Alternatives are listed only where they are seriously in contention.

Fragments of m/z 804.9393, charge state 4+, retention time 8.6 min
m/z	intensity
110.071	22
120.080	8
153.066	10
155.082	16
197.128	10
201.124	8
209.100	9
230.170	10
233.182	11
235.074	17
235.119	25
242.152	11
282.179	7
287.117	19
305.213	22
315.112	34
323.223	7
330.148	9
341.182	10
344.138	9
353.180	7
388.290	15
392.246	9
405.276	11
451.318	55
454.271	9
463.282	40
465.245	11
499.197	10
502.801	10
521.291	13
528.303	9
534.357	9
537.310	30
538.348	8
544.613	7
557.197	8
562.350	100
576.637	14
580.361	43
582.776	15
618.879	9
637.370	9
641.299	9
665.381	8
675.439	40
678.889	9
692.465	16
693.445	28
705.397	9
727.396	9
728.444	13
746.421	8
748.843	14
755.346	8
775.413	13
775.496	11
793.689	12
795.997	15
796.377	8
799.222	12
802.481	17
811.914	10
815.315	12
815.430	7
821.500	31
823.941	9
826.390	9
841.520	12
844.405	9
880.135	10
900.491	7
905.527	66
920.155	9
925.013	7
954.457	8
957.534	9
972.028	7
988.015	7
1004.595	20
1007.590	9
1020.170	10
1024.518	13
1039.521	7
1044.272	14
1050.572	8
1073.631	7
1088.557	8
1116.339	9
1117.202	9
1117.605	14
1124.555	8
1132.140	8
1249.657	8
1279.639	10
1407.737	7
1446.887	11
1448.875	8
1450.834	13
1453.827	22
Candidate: [+304.2071]-SAVLQPGC[+57.0215]PSVGIPHSGYVNAQLEK[+304.2071]
Posterior probability: 90%
Modified residues: a TMTpro tag on the N-terminus, carbamidomethylation on C8 and a TMTpro tag on K25
Elemental formula: C130[13C]14H232N34[15N]4O42S
Theoretical neutral mass: 3215.7258 Da
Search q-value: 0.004
Protein's organism: Homo sapiens
Observed mass: 3215.728 Da
Fragment assignments:
110.071  imm. H
305.213  cleaved tag
315.112  internal-PGC[+57.0215]
341.182  internal-PSVG
392.246  b1
451.318  y1
463.282  b2
499.197  internal-PGC[+57.0215]PS
534.357  a3
562.350  b3
580.361  y2
641.299  internal-PHSGYV
675.439  b4
693.445  y3
775.413  y11²⁺
815.430  y12-NH3²⁺
821.500  y4
823.941  y12²⁺
1050.572  y17²⁺
1117.605  b8

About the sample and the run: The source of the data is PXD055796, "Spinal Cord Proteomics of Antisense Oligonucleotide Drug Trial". Material from Homo sapiens was analysed. Experimental condition: run type: fraction series; material: spinal cord tissue; extract: high-pH reversed-phase peptide fraction; fraction: 06. For digestion, trypsin was used. Peptides were fragmented with HCD and the spectra were recorded on Orbitrap Astral.